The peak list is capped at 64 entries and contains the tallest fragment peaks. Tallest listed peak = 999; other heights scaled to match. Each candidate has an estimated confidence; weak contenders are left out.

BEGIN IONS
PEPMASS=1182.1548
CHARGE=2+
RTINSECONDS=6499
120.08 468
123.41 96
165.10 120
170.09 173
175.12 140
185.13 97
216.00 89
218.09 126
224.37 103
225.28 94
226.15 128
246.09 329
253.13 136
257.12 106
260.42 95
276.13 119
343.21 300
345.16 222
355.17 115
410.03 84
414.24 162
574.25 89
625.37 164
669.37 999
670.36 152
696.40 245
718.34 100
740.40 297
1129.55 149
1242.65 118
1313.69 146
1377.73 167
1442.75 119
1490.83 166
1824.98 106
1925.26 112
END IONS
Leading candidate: ALLAGQAALLQALM(+15.99)ELAPASAPAR
Est. probability: 0.90
Molecular formula: C104H179N29O31S | Calculated mass: 2362.3043 Da | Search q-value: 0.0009 | From protein: Protein HGH1 homolog (HGH1, Q9BTY7) | Protein positions: 56-79 | Organism: Homo sapiens | Measured neutral mass: 2362.295 Da
Peaks accounted for:
- y1+, 175.12
- y3+, 343.21
- y4+, 414.24
- y7+, 669.37
- y8+, 740.40
- y11+, 1129.55
- y12+, 1242.65
- y13+, 1313.69
- b2+, 185.13
- b7+, 625.37
- b8+, 696.40
- y14-CH4SO+, 1377.73
- y15-CH4SO+, 1490.83
- int AGQ, 257.12

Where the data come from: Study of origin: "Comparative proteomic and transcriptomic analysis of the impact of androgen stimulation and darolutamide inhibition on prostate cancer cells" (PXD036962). Source organism: Homo sapiens. Recorded for this sample: strain: VCaP; material: prostate cancer cell line. Cleaved with trypsin. The instrument in this experiment was Q Exactive Plus; ions were fragmented by HCD.